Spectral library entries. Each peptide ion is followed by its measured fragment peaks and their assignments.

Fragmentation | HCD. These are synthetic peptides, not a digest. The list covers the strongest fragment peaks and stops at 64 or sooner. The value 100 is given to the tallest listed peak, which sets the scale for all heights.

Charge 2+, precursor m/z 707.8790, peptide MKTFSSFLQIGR
120.080 4 "imm F"
129.102 57
130.086 3
147.113 14
175.119 4 "y1"
178.216 3
215.121 4
232.140 9 "y2"
243.117 10 "b2-NH3"
260.143 43 "b2"
284.123 4
294.181 20
302.135 9
345.225 8 "y3"
361.190 19 "b3"
405.212 3
407.266 4
473.282 8 "y4"
490.247 3 "b4-H2O"
508.258 7 "b4"
512.308 7
538.305 3
557.795 5
576.318 3
586.367 9 "y5"
595.291 5 "b5"
608.318 17
637.372 3
642.361 19 "y11 2+"
643.841 8
651.815 3
667.353 27
675.853 5
676.359 98
679.835 4
682.326 3 "b6"
685.881 7
689.864 3
690.355 10
690.844 11
698.875 46 "p-H2O 2+"
699.355 100
700.371 5
724.406 5
733.436 11 "y6"
791.448 4
820.468 17 "y7"
845.416 4
855.445 13
907.502 31 "y8"
942.476 5 "b8"
983.541 7
1009.452 5
1054.567 33 "y9"
1058.538 3
1070.536 4 "b9"
1114.586 4
1122.541 8
1137.608 12 "y10-H2O"
1155.615 80 "y10"
1171.630 3
1172.632 3
1183.615 6 "b10"
1269.601 4
Posterior probability: 0.99

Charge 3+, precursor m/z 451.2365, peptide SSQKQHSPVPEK
110.071 3 "imm H"
129.102 11 "y1-H2O"
130.086 4 "y1-NH3"
136.076 9
147.076 5 "a2"
147.113 13 "y1"
175.071 5 "b2"
227.102 6 "int PE"
233.128 4
261.123 5
285.168 8 "y5 2+"
292.661 12
328.684 7 "y6 2+"
334.677 10
341.187 7
343.175 13
348.674 19 "b6 2+"
358.503 3
360.235 4
364.507 49
369.187 3
369.678 6
373.208 28 "y3"
373.851 3
375.526 4
378.192 4
383.184 6 "b7-H2O 2+"
392.190 40 "b7 2+"
396.858 19
416.223 3
422.226 9 "y11 3+"
424.208 4
425.230 5
429.879 12
433.555 4
439.229 12
445.234 100 "p-H2O 3+"
445.873 3
473.320 5
476.254 3
477.727 6
481.248 4 "b9-H2O 2+"
487.262 9
490.250 10 "b9 2+"
514.258 3
525.289 6 "y9 2+"
546.257 22
569.329 33 "y5"
580.315 5 "y10-H2O 2+"
580.810 8 "y10-NH3 2+"
584.315 10
589.319 10 "y10 2+"
594.292 9 "b11-H2O 2+"
594.785 15 "b11-NH3 2+"
603.299 15 "b11 2+"
609.805 3
612.308 3
632.836 3 "y11 2+"
656.361 10 "y6"
669.330 4
681.367 4
696.344 4 "b6"
770.378 5
783.375 3 "b7"
Posterior probability: 0.99

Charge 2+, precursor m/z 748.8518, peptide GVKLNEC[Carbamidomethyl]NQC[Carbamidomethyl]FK
129.102 82 "a2"
130.086 3 "y1-NH3"
147.113 11 "y1"
147.416 2
157.097 3 "b2"
175.119 3
197.164 2
244.165 5
285.192 12 "b3"
294.182 10 "y2"
345.626 2
369.249 2
370.281 4 "a4"
380.265 16 "b4-H2O"
392.149 2
398.275 38 "b4"
425.886 2
454.212 14 "y3"
467.261 2
485.270 3 "int KLNE"
512.318 9 "b5"
522.250 3 "b9 2+"
532.177 2 "int EC[Carbamidomethyl]NQ"
565.243 5 "y4-NH3"
582.267 4 "y4"
602.263 2 "b10 2+"
641.363 9 "b6"
648.857 4
661.800 4 "y10-H2O 2+"
662.294 11 "y10-NH3 2+"
670.807 100 "y10 2+"
676.299 2
694.833 2
696.314 9 "y5"
703.345 4
710.356 3
712.331 3
716.396 2
717.315 4
720.337 8 "y11 2+"
726.341 5
731.334 19
739.847 24 "p-H2O 2+"
740.339 86 "p-NH3 2+"
801.396 3 "b7"
843.515 2
856.343 26 "y6"
915.429 4 "b8"
967.373 3 "y7-H2O"
985.386 25 "y7"
1043.488 4 "b9"
1082.405 4 "y8-NH3"
1099.427 86 "y8"
1118.907 2
1169.462 2
1186.495 2 "b10-NH3"
1194.497 3 "y9-H2O"
1195.492 5 "y9-NH3"
1203.522 7 "b10"
1212.511 66 "y9"
1323.584 3 "y10-NH3"
1340.604 6 "y10"
1350.592 7 "b11"
1442.679 2
Posterior probability: 0.99

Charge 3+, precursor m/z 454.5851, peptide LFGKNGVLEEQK
120.081 18 "imm F"
129.102 14 "y1-H2O"
130.086 2 "y1-NH3"
136.076 1
147.113 5 "y1"
185.165 1
186.124 9 "int GK"
209.103 2
233.165 43 "a2"
243.134 1 "int LE"
257.161 3 "y2-H2O"
258.145 4 "y2-NH3"
260.197 1
261.160 12 "b2"
271.140 1 "int NGV"
275.171 7 "y2"
288.169 2
300.167 1 "int GKN"
323.674 7 "y5 2+"
333.192 2 "int FGK"
336.197 2
344.711 22
350.194 1 "b7-NH3 2+"
358.708 2 "b7 2+"
386.203 5 "y3-H2O"
401.253 2
404.214 5 "y3"
428.262 8 "b4-H2O"
439.229 1
447.235 2 "int FGKN"
448.583 1 "p-H2O 3+"
448.913 2 "p-NH3 3+"
456.257 3
499.251 2
515.246 4 "y4-H2O"
522.788 6 "y9 2+"
525.761 3
533.257 19 "y4"
533.781 1
542.293 3 "y10-H2O 2+"
542.787 9 "y10-NH3 2+"
551.299 96 "y10 2+"
558.303 1
569.341 2
575.292 1
575.331 3
603.325 3
607.313 1
615.828 4 "y11-H2O 2+"
616.321 10 "y11-NH3 2+"
617.338 4 "b6"
624.833 100 "y11 2+"
646.341 34 "y5"
698.385 2
699.384 2 "b7-NH3"
700.461 2
716.409 8 "b7"
745.409 3 "y6"
802.431 7 "y7"
827.426 2
845.453 1
916.474 13 "y8"
955.485 1
974.495 2
Posterior probability: 0.99